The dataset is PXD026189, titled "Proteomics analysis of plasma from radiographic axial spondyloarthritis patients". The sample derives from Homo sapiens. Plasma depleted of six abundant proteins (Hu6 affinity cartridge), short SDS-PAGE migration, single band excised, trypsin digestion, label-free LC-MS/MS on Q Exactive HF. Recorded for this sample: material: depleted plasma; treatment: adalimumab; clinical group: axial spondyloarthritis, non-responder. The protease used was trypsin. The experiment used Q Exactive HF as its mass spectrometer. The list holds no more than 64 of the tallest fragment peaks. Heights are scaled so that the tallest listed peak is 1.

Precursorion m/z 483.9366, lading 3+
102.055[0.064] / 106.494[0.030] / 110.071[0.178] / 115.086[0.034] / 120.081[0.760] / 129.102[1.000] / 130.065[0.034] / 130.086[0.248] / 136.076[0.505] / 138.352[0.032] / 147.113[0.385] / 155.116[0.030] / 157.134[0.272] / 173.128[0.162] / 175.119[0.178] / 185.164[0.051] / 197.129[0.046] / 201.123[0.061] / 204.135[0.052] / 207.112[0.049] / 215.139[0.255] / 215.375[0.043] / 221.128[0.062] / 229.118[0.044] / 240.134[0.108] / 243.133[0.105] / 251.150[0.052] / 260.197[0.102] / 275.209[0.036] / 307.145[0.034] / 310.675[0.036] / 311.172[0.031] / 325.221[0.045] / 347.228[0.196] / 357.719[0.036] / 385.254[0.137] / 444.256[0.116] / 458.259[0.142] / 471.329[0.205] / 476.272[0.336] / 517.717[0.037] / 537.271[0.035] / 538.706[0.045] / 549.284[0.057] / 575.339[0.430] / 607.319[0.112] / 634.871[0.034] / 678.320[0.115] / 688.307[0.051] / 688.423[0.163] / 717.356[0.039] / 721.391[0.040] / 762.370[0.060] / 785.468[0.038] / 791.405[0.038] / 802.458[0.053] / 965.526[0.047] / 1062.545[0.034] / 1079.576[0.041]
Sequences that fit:
1) LEKNYNLVESLK (99%)
Formula: C65H108N16O21; Monoisotopic mass: 1448.7875 Da; Error: +0.3 ppm; Intensity explained: 54%; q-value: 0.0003; From protein: Heparin cofactor 2 (SERPIND1, P05546); Species: Homo sapiens; Measured neutral mass: 1448.788 Da; Residues whose order the peaks leave open: L1-E2
Ions assigned: y1-H2O = 129.102, imm. Y = 136.076, y5 = 575.339, y1 = 147.113, y4 = 476.272, a2 = 215.139, y1-NH3 = 130.086, y3 = 347.228, y6 = 688.423, y4-H2O = 458.259, b2 = 243.133, y2 = 260.197, imm. E = 102.055, b6 = 762.370, y7 = 802.458, y8 = 965.526, y9 = 1079.576, y9-NH3 = 1062.545